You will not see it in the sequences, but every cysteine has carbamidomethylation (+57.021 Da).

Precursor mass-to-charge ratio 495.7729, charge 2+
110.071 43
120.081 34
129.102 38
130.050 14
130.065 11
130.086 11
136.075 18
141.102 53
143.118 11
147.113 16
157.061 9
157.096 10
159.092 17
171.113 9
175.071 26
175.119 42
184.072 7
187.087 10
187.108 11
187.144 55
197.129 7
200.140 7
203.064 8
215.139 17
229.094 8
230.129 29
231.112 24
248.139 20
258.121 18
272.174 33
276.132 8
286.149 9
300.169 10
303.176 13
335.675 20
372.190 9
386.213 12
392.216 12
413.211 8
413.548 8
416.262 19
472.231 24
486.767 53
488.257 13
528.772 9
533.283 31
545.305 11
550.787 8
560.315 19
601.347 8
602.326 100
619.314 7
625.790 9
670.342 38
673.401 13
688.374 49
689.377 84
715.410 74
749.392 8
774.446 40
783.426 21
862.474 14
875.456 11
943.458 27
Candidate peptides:
* QFLGELQR (99%)
PTMs: none | Monoisotopic mass: 989.5294 Da | Precursor error: +1.8 ppm | Intensity explained: 33% | Cleavages seen: 7 of 7 | From protein: Nesprin-1 (Syne1, Q6ZWR6) | Species: Mus musculus
Peaks accounted for: [(175.119, "y1"), (303.176, "y2"), (416.262, "y3"), (545.305, "y4"), (602.326, "y5"), (715.410, "y6"), (862.474, "y7"), (276.132, "b2"), (688.374, "b6"), (286.149, "y2-NH3"), (258.121, "b2-H2O"), (372.190, "b3-NH3"), (248.139, "a2"), (486.767, "precursor-H2O 2+"), (120.081, "imm. F")]
Likely interfering peptide: DSNNLCLHFNPR, 3+, precursor 496.23. Ions: b2 203.064, y2 272.174, y3 386.213, y4 533.283, y5 670.342, y6 783.426, y7 943.458

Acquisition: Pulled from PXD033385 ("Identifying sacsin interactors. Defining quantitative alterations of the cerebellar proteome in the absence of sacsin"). The study's record names Homo sapiens and Mus musculus. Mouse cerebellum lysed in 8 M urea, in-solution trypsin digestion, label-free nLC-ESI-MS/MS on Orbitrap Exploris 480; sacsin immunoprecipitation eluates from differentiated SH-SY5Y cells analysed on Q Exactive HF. Recorded for this sample: strain: C57BL/6; material: cerebellum; genotype: Sacs knockout; extract: whole tissue lysate (8 M urea); method: Orbitrap Exploris 480. The protease used was trypsin. Fragmentation by HCD.